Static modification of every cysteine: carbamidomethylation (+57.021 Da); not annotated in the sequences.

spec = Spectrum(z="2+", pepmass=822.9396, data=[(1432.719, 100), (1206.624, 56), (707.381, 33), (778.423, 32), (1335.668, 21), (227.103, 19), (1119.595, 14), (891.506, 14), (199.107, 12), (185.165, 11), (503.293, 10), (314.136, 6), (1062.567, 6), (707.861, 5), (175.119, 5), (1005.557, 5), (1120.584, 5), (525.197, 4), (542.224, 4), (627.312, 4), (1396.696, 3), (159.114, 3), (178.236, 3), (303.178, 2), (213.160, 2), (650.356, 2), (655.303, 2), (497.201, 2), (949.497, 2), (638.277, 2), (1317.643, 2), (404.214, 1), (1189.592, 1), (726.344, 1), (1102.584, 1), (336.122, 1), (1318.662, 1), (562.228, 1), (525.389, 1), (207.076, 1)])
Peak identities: y14 1432.719 | y12 1206.624 | y6 707.381 | y7 778.423 | y13 1335.668 | internal PE 227.103 | y11 1119.595 | y8 891.506 | internal PE-CO 199.107 | a2 185.165 | y4 503.293 | internal PES 314.136 | y10 1062.567 | y14-H2O(2+) 707.861 | y1 175.119 | y9 1005.557 | internal PESGGN 542.224 | y2 303.178 | b2 213.160 | y5 650.356 | y13-H2O 1317.643 | y12-NH3 1189.592
Interpretation: VIPESGGNLAGFSIQR
Match confidence: 0.99
Other contenders: none close
Chemical formula: C72H117N21O23; Precursor mass error: +0.9 ppm; Explained intensity: 90%; Cleavages seen: 13 of 15; Protein: Esterase E4-like (LOC113492816, A0A7E5VDB9); Position in protein: 234-249; Protein's organism: Trichoplusia ni; Observed mass: 1643.865 Da; Residues the ladder does not order: V1-I2, S13-I14

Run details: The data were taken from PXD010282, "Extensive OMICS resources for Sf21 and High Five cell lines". The study covers Spodoptera frugiperda and Trichoplusia ni. Experimental condition: strain: High Five; material: cells; extract: tryptic peptides, high pH reversed-phase prefractionated; method: MaxQuant Andromeda peak list, HCD FTMS. The digesting enzyme was trypsin. Fragment m/z values are singly charged equivalents where a charge could be assigned, and as recorded otherwise.